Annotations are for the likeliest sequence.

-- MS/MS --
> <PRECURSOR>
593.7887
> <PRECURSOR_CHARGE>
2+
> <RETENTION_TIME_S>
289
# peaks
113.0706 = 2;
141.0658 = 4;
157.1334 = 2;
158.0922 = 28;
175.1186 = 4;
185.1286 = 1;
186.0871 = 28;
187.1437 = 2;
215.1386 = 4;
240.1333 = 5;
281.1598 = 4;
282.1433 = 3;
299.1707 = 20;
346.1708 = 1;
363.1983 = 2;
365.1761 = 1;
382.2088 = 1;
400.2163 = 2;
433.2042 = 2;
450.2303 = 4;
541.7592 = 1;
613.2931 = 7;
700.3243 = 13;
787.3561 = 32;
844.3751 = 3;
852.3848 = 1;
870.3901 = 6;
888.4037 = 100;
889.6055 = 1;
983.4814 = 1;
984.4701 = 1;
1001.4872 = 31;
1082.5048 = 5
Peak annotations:
157.1334  AI-CO internal
158.0922  a_2
175.1186  y_1
185.1286  AI internal
186.0871  b_2
187.1437  IT-CO internal
215.1386  IT internal
281.1598  b_3-H2O
282.1433  b_3-NH3
299.1707  b_3
346.1708  y_3-NH3
363.1983  y_3
382.2088  b_4-H2O
400.2163  b_4
433.2042  y_4-NH3
450.2303  y_4
613.2931  y_5
700.3243  y_6
787.3561  y_7
870.3901  y_8-H2O
888.4037  y_8
983.4814  y_9-H2O
984.4701  y_9-NH3
1001.4872  y_9
Likeliest peptide: NAITSSYSSTR
Certainty: high
Monoisotopic mass: 1185.5626 Da
Error: +0.2 ppm
Intensity explained: 93%
Bond coverage: 8 of 10
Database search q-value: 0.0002
Observed mass: 1185.563 Da
Order not fixed by the main ion series: N1-A2, S9-T10

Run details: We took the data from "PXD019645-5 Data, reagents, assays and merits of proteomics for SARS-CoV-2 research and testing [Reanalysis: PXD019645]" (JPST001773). Enzymatic digestion was performed using trypsin. The mass spectrometer used for acquisition was Orbitrap Fusion Lumos.